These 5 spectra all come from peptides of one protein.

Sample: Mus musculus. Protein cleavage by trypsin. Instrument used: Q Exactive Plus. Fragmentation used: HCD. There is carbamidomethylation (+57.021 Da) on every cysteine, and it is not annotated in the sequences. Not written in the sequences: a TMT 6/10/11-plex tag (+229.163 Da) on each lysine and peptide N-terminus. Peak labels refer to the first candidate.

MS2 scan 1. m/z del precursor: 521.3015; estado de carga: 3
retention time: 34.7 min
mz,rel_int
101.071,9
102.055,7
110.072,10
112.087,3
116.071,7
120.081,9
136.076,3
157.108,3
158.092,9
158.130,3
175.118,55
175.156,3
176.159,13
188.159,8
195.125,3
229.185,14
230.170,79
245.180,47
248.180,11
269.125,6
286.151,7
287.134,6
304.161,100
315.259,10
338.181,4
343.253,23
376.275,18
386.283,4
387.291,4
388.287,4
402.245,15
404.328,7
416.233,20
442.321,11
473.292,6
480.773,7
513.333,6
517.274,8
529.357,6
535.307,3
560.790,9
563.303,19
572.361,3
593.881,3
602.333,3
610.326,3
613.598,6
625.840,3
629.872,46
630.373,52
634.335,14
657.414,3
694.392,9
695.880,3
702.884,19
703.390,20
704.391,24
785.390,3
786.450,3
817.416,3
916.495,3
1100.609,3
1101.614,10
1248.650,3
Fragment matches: 304.161 y2, 230.170 cleaved tag, 175.118 y1, 630.373 b7++ iso1, 629.872 b7++, 343.253 b1, 442.321 b2, 315.259 a1, 158.092 y1-NH3, 101.071 imm(Q), 694.392 b8++, 560.790 y7++, 517.274 y6++, 286.151 y2-H2O, 102.055 imm(E), 529.357 b3, 287.134 y2-NH3, 602.333 int. EKD, 610.326 y8++, 657.414 b4, 112.087 imm(R-NH3), 157.108 y1-H2O, 786.450 b5, 572.361 b6++
Sequences that fit:
1) LVSQEKDER (confidence 0.99)

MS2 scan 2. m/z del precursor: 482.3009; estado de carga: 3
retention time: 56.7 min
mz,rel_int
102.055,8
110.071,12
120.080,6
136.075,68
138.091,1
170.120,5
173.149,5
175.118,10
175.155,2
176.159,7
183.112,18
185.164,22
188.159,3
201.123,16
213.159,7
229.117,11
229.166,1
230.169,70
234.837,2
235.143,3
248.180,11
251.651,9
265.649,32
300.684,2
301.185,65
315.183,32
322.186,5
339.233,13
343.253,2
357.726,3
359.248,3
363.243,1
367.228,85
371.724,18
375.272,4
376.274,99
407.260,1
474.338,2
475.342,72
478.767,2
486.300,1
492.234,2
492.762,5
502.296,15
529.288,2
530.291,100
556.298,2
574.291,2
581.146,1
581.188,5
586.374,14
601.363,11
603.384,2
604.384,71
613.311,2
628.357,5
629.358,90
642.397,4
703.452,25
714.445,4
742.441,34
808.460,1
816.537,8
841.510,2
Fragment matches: 530.291 b2, 376.274 y1, 629.358 b3, 367.228 b1, 475.342 y2, 604.384 y3, 230.169 cleaved tag, 136.075 imm(Y), 742.441 b4, 315.183 b3++, 265.649 b2++, 703.452 y4, 185.164 int. VL-CO, 371.724 b4++, 201.123 int. VE-CO, 502.296 a2, 586.374 y3-H2O, 339.233 a1, 110.071 imm(H), 601.363 a3, 229.117 int. VE, 102.055 imm(E), 816.537 y5, 213.159 int. VL, 714.445 a4, 359.248 y1-NH3, 841.510 b5
Sequences that fit:
1) HYVLVEVK (confidence 0.99)

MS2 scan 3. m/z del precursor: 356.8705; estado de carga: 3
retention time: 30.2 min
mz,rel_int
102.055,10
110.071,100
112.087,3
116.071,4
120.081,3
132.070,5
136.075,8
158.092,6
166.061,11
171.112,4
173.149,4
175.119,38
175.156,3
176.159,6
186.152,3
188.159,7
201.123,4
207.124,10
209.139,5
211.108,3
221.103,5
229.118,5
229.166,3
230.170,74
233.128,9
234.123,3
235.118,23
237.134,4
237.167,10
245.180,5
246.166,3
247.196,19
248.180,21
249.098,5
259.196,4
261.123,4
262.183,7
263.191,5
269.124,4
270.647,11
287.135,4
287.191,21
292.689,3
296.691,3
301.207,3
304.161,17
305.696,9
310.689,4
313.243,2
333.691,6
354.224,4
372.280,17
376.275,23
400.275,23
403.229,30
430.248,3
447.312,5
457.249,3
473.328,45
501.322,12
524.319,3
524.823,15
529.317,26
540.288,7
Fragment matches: 110.071 imm(H), 230.170 cleaved tag, 175.119 y1, 403.229 y3, 529.317 b3, 400.275 b2, 287.191 b1, 372.280 a2, 304.161 y2, 501.322 a3, 270.647 y4++, 102.055 imm(E), 540.288 y4, 158.092 y1-NH3, 333.691 b4++, 209.139 int. HV-CO, 229.118 int. VE, 237.134 int. HV, 259.196 a1, 287.135 y2-NH3, 201.123 int. VE-CO, 112.087 imm(R-NH3), 211.108 int. VE-H2O
Sequences that fit:
1) GLEHVER (confidence 0.99)

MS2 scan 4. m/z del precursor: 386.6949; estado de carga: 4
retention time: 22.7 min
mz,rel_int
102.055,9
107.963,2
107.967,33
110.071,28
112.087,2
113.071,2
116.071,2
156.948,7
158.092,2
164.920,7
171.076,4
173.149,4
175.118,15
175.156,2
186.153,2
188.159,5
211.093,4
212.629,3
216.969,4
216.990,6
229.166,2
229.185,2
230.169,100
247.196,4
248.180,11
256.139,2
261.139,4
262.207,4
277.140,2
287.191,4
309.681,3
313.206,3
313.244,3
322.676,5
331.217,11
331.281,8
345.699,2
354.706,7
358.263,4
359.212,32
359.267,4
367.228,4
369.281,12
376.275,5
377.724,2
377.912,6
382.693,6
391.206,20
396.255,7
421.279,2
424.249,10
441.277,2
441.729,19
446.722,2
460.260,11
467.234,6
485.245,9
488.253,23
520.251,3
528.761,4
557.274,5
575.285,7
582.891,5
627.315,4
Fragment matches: 230.169 cleaved tag, 359.212 b1, 110.071 imm(H), 488.253 b2, 391.206 y6++, 441.729 y7++, 175.118 y1, 460.260 a2, 331.217 a1, 485.245 y8++, 102.055 imm(E), 575.285 b3, 382.693 y6-NH3++, 322.676 y5++, 557.274 b3-H2O, 528.761 b7++, 261.139 y6+++, 627.315 y5-NH3, 520.251 b7-NH3++, 112.087 imm(R-NH3), 158.092 y1-NH3
Sequences that fit:
1) EESSTHREPSR (confidence 0.99)

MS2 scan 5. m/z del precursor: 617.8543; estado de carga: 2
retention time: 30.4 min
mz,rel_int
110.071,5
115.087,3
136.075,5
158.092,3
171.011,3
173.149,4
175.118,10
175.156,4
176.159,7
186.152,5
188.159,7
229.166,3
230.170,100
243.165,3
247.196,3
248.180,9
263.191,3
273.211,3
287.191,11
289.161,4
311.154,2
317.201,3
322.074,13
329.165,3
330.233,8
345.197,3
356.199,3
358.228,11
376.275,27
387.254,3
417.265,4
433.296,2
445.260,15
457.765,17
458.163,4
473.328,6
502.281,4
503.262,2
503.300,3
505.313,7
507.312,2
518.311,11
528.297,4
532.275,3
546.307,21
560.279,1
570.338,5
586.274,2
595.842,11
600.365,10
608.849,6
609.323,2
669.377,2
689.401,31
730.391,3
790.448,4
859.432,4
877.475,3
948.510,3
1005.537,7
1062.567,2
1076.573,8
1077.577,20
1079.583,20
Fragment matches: 230.170 cleaved tag, 689.401 y4, 376.275 y1, 546.307 b4, 445.260 b3, 358.228 b2, 518.311 a4, 287.191 b1, 330.233 a2, 505.313 y2, 608.849 parent-H2O++, 528.297 b4-H2O, 790.448 y5, 859.432 b7, 417.265 a3, 877.475 y6, 730.391 b6, 948.510 y7
Sequences that fit:
1) GASTPSEK (confidence 0.99)

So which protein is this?
Unconventional myosin-IXb (Myo9b, Q9QY06).